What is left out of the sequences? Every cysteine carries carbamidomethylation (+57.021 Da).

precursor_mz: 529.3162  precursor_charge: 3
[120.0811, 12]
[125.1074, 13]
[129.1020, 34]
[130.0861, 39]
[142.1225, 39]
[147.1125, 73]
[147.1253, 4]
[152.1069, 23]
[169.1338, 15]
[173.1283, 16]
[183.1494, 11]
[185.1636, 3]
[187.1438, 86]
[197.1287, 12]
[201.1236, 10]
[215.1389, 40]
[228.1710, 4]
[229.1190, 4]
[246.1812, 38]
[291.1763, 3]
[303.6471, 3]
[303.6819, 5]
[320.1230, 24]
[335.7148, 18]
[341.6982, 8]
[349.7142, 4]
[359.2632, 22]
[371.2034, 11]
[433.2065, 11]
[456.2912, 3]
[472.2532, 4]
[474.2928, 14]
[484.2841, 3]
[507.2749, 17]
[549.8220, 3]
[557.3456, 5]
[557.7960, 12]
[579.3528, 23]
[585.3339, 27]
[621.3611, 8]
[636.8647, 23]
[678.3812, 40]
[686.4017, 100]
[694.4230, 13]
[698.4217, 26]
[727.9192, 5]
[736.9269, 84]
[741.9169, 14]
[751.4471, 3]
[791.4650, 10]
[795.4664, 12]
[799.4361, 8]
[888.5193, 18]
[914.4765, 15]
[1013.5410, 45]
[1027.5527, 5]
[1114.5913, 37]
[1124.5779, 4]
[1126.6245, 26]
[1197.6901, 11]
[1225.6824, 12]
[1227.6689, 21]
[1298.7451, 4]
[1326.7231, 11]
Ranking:
#1 LTVDRLPIGFDLVK: 99%
Formula: C74H124N18O20
Calculated monoisotopic mass: 1584.9239 Da
Error: +1.8 ppm
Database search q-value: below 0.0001
Protein match: Uncharacterized protein (WK57_22430, A0A105NE31)
Order taken from the database: none
What each peak is: 686.4017 = y12(2+), 187.1438 = a2, 736.9269 = y13(2+), 147.1125 = y1, 678.3812 = y6, 215.1389 = b2, 130.0861 = y1-NH3, 246.1812 = y2, 129.1020 = y1-H2O, 585.3339 = b5, 698.4217 = b6, 320.1230 = int(GFD), 579.3528 = y10(2+), 636.8647 = y11(2+), 359.2632 = y3, 1227.6689 = b11, 888.5193 = y8, 173.1283 = int(TV-CO), 474.2928 = y4, 795.4664 = b7, 197.1287 = b2-H2O, 120.0811 = imm F, 371.2034 = int(VDR), 433.2065 = int(IGFD), 201.1236 = int(TV), 791.4650 = y7, 621.3611 = y5, 727.9192 = y13-H2O(2+), 228.1710 = y2-H2O, 472.2532 = int(TVDR), 349.7142 = b6(2+), 229.1190 = int(DL), 484.2841 = int(VDRL)

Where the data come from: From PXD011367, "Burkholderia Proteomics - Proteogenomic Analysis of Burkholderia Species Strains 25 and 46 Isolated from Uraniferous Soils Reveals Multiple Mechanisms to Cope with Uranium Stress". The sample material stems from Burkholderia sp. H5.7(2011). The sample: strain: SRS-46; genome: SAMN08567954; material: cells; treatment: untreated (no uranium); dose: 0 µM uranium; time: 1 day; medium: 4 M medium with 0.04% yeast extract. Protease: trypsin. Mass spectrometer: Q Exactive.